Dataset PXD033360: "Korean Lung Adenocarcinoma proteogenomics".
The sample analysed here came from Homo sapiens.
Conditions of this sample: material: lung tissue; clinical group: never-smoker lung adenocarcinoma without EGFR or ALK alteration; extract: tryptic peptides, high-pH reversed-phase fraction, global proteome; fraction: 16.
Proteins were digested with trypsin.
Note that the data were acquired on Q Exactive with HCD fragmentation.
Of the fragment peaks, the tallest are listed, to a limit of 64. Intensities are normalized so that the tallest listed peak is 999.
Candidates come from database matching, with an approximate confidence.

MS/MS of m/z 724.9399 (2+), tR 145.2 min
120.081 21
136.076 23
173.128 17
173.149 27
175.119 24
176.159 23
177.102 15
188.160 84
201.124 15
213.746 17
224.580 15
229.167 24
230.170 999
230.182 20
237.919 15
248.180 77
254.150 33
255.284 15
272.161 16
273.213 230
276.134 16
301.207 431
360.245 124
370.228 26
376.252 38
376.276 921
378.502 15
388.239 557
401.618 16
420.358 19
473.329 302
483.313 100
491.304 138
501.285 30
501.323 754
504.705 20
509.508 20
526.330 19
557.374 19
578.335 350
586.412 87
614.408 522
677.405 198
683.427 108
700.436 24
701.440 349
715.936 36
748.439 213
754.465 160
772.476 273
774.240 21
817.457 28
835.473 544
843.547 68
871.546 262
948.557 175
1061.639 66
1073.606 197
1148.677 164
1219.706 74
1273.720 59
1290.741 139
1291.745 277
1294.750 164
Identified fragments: 173.128 (internal-SL-CO), 201.124 (internal-SL), 230.170 (cleaved tag), 254.150 (internal-ISA-H2O), 272.161 (internal-ISA), 273.213 (a1), 301.207 (b1), 360.245 (a2), 370.228 (b2-H2O), 376.276 (y1), 388.239 (b2), 473.329 (a3), 483.313 (b3-H2O), 491.304 (y2), 501.323 (b3), 578.335 (y3), 586.412 (a4), 614.408 (b4), 677.405 (y4), 683.427 (b5-H2O), 701.440 (b5), 715.936 (precursor-H2O²⁺), 748.439 (y5), 754.465 (b6-H2O), 772.476 (b6), 817.457 (y6-H2O), 835.473 (y6), 843.547 (a7), 871.546 (b7), 948.557 (y7), 1061.639 (y8), 1073.606 (b9), 1148.677 (y9)
Likeliest peptide: [TMT6plex]-ASLISAVSDK[TMT6plex] (confidence 0.99)
PTMs: a TMT 6/10/11-plex tag on the N-terminus and a TMT 6/10/11-plex tag on K10; Chemical formula: C58[13C]8H115N13[15N]2O20; Precursor error: +0.0 ppm; Intensity explained: 86%; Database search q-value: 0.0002; Source protein: Tumor susceptibility gene 101 protein (TSG101, Q99816); Species: Homo sapiens; Precursor neutral mass: 1447.865 Da; Order not fixed by the main ion series: none